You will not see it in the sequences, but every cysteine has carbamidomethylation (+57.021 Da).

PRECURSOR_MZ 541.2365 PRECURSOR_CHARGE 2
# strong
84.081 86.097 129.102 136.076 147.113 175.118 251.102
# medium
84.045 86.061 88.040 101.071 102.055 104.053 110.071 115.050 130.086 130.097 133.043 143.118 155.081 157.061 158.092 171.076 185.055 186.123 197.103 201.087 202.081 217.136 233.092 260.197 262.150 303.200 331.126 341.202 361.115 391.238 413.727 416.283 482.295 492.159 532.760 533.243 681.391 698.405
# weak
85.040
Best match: SNECAEMLK (95%)
PTMs: only the fixed ones | Matched intensity: 41% | Protein's organism: Homo sapiens | Precursor neutral mass: 1080.458 Da
Labelled peaks: 84.045 imm(E-18), 84.081 imm(K-17), 86.097 imm(L/I), 102.055 imm(E), 104.053 imm(M), 129.102 y1-18, 130.086 y1-17, 133.043 imm(C(cam)), 147.113 y1, 185.055 b2-17, 202.081 b2, 260.197 y2, 331.126 b3, 361.115 internal ECA, 391.238 y3, 492.159 internal CAEM

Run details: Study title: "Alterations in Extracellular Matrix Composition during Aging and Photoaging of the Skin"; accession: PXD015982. Sampled organism(s): Homo sapiens. Experimental condition: material: skin, hip. Protein cleavage by trypsin. Recorded on LTQ Orbitrap Velos.